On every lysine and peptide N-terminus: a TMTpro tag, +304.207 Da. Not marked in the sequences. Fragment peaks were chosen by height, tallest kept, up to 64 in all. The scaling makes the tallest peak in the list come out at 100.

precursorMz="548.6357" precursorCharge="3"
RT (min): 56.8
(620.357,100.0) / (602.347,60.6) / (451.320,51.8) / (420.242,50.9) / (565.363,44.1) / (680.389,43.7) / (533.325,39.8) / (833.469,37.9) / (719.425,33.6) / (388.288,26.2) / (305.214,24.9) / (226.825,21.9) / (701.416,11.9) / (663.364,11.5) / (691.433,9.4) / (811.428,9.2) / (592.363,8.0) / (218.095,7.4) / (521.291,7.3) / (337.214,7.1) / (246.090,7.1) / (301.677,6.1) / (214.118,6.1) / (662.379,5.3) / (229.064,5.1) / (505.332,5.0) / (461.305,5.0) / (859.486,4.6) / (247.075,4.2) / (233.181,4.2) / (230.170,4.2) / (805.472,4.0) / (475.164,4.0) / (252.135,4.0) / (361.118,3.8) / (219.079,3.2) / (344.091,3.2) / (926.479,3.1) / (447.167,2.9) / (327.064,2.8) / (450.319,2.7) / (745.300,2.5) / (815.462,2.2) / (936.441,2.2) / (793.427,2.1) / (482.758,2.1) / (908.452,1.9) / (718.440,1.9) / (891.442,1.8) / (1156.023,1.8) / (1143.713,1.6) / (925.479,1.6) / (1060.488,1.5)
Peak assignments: y1 +K (451.320), y2 +N (565.363), y3 +D (680.389), y4 +M (811.428), y5 +N (925.479), b1 +D (420.242), b2 +I (533.325), b3 +S (620.357), b4 +V (719.425), b5 +N (833.469), y3-H2O (662.379), y3-NH3 (663.364), y4-H2O (793.427), y5-NH3 (908.452), b3-H2O (602.347), b4-H2O (701.416), b5-H2O (815.462), a2 (505.332), a3 (592.363), a4 (691.433), a5 (805.472), internal VN (214.118), internal NM-CO (218.095), internal MD-CO (219.079), internal NM (246.090), internal MD (247.075), internal NMD (361.118), internal NMDN (475.164), intact tag (305.214)
Candidate sequences:
  DISVNMDNK: 0.99
Mods: only the fixed ones
Molecular formula: C57[13C]14H120N14[15N]4O23S
Mass error: +0.4 ppm
Organism: Bdellovibrio bacteriovorus
Measured neutral mass: 1642.885 Da
Order taken from the database: none

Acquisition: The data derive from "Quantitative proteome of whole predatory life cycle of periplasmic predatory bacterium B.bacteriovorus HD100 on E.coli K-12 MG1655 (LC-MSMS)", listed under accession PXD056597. The sample was taken from Bdellovibrio bacteriovorus HD100. Sample details: strain: HD100 and K-12 MG1655; material: cell pellet; genotype: wild type; medium: Ca/HEPES buffer. The proteins underwent trypsin digestion. The experiment used Orbitrap Fusion Lumos as its mass spectrometer.